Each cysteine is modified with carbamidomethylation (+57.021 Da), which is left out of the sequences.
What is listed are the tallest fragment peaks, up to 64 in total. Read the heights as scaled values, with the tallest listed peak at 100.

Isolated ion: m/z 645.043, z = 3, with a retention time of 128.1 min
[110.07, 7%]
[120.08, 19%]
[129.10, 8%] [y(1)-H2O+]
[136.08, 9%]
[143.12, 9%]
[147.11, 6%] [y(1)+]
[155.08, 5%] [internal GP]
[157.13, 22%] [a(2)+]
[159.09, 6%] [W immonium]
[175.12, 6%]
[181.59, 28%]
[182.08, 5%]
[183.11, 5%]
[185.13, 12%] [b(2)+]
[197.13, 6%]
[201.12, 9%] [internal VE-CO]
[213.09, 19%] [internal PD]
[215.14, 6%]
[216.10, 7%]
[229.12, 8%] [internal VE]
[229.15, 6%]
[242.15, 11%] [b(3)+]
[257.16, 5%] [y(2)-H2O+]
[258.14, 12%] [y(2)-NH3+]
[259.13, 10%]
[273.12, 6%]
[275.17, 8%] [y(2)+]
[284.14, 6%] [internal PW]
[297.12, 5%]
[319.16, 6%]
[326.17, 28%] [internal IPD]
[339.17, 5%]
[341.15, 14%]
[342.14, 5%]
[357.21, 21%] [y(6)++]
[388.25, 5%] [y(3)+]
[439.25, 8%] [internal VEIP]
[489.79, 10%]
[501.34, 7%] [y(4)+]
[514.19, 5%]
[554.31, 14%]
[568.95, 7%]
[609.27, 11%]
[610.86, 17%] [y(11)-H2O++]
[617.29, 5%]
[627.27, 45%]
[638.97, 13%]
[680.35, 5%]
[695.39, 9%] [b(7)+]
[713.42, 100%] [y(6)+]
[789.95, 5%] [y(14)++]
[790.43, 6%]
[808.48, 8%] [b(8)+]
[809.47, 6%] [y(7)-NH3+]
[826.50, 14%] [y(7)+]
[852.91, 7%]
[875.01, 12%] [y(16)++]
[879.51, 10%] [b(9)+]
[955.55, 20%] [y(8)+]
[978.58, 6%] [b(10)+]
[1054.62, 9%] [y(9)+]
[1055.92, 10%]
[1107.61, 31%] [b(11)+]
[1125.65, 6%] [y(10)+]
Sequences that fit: {"ALGLGPWLAVEIPDLIQK": "confident"}
Modified residues: none | Formula: C92H149N21O24 | Calculated monoisotopic mass: 1932.1084 Da | Explained intensity: 60% | Bonds covered: 13 of 17 | Precursor neutral mass: 1932.107 Da

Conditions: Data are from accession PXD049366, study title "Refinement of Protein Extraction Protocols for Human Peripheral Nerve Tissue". The sample derives from Homo sapiens. The sample: material: sural nerve tissue, fresh frozen; extract: RIPA buffer then 8 M urea, Bullet Blender; dose: 4700 µg tissue. Enzyme used for proteolysis: trypsin. Fragmentation: HCD; instrument: Orbitrap Eclipse.